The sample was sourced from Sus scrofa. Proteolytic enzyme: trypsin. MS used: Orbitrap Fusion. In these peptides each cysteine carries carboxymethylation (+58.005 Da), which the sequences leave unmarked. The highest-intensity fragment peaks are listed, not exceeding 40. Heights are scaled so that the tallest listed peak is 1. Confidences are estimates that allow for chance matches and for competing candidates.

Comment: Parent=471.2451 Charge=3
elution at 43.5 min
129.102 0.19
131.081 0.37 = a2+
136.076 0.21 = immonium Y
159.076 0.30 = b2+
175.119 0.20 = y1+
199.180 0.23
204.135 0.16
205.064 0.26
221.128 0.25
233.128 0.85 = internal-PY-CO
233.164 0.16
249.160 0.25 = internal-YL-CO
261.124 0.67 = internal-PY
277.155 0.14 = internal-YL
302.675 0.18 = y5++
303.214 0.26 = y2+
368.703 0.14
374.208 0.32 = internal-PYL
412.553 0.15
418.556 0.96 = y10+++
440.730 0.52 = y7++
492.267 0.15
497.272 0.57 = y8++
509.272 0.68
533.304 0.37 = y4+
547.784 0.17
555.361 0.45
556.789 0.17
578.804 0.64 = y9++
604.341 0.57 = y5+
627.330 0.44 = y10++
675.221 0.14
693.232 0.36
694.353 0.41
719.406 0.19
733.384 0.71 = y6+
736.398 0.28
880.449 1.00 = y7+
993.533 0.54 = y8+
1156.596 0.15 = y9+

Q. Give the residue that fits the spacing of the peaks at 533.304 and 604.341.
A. Observed difference: 71.037. Matching residue: alanine (A). Residue mass: 71.037.

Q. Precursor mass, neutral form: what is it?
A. From (m/z − 1.00728) × 3 we get 1410.713 Da.

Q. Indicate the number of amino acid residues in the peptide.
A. The peptide is 12 residues long.

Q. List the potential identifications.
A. ASPYLFEATEKR (99%)